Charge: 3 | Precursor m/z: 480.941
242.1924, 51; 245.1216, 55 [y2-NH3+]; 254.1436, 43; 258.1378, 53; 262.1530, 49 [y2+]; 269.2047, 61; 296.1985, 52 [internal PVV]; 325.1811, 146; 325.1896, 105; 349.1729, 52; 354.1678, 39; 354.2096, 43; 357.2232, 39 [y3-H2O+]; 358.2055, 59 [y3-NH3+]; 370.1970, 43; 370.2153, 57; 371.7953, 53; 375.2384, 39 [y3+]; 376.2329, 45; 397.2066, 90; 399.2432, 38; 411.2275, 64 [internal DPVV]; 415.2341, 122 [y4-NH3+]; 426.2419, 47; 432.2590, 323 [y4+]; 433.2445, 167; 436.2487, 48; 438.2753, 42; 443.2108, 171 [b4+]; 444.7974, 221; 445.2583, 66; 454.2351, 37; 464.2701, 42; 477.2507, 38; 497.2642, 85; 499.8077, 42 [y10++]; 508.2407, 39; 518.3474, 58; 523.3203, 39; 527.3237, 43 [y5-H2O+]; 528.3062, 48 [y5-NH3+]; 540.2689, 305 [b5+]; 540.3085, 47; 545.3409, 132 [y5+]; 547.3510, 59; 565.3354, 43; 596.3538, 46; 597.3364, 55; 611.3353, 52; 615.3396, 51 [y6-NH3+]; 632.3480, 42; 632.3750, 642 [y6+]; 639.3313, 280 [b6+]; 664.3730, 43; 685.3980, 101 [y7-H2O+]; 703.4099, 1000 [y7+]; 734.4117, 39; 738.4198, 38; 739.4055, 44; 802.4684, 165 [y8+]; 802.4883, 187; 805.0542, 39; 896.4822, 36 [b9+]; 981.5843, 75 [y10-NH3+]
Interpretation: VDLDPVVASIGLSR
Certainty: high, 99%
Modifications: none; Elemental formula: C63H109N17O21; Bond coverage: 9 of 13; From protein: OmpW family outer membrane cation channel (ompW, A0A0H3C811)

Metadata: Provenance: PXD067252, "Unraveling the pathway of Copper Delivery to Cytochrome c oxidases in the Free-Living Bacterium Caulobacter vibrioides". Material from Caulobacter vibrioides NA1000 was analysed. Enzyme: trypsin. The experiment used timsTOF Pro as its mass spectrometer.